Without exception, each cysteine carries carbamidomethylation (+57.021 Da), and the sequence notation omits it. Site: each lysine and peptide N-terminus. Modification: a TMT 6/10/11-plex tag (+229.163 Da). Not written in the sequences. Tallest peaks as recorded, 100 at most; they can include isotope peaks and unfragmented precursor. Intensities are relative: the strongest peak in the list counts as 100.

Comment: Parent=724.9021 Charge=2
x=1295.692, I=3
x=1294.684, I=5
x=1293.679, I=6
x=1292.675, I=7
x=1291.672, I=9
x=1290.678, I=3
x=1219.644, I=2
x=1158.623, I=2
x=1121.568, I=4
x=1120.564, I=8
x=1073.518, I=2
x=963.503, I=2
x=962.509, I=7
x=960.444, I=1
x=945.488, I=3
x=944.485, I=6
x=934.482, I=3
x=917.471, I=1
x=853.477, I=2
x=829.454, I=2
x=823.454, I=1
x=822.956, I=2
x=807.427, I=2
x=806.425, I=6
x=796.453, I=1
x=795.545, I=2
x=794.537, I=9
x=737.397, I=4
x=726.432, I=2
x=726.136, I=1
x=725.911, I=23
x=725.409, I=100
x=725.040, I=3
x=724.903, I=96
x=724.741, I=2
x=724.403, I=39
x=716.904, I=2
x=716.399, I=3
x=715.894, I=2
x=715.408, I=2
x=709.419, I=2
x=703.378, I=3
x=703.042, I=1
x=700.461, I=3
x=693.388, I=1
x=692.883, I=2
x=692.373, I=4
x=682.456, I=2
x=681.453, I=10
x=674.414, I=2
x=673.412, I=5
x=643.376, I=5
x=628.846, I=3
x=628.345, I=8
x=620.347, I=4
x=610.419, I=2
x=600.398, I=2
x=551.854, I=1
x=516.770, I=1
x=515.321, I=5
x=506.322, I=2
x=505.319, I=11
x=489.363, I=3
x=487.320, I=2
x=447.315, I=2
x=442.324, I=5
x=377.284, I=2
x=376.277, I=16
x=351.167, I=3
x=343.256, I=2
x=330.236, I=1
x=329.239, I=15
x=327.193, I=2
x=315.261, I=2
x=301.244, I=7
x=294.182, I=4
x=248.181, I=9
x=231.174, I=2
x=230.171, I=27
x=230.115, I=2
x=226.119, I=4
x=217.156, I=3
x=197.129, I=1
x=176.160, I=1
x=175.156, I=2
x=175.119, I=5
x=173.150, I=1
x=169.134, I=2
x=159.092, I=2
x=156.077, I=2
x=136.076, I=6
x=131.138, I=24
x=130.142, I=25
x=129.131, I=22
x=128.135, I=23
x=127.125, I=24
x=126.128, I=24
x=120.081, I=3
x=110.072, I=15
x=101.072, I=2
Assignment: VWQWDEK
Conf.: 0.99
Modifications: only the fixed ones
Chemical formula: C63[13C]8H103N13[15N]2O17
Monoisotopic mass: 1447.7865 Da
Precursor error: +2.1 ppm
Stretches of unproven order: none
Fragment assignments: prec++ isotope at 725.409, prec++ at 724.903, whole tag at 230.171, reporter ion at 130.142, reporter ion at 131.138, reporter ion at 127.125, reporter ion at 126.128, reporter ion at 128.135, prec++ 2nd isotope at 725.911, reporter ion at 129.131, y1 at 376.277, b1 at 329.239, y2 at 505.319, y6 at 1120.564, a1 at 301.244, y4 at 806.425, b5 at 944.485, b3 at 643.376, b2 at 515.321, y6 isotope at 1121.568, y3 at 620.347, prec-H2O++ isotope at 716.399, b5 isotope at 945.488, y5 at 934.482, y1 isotope at 377.284, prec-H2O++ at 715.894, y2 isotope at 506.322, W immonium at 159.092, prec-H2O++ 2nd isotope at 716.904, y4 isotope at 807.427, whole tag isotope at 231.174, Q immonium at 101.072, b6 at 1073.518, a2 at 487.320, b4 at 829.454

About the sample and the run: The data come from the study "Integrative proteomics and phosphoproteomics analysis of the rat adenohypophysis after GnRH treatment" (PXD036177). The sample comes from Rattus norvegicus. Experimental condition: material: adenohypophysis; multiplexed conditions: negative control and GnRH (gonadorelin) treated. Protein digestion was performed with trypsin. Which instrument and fragmentation? Q Exactive HF and HCD.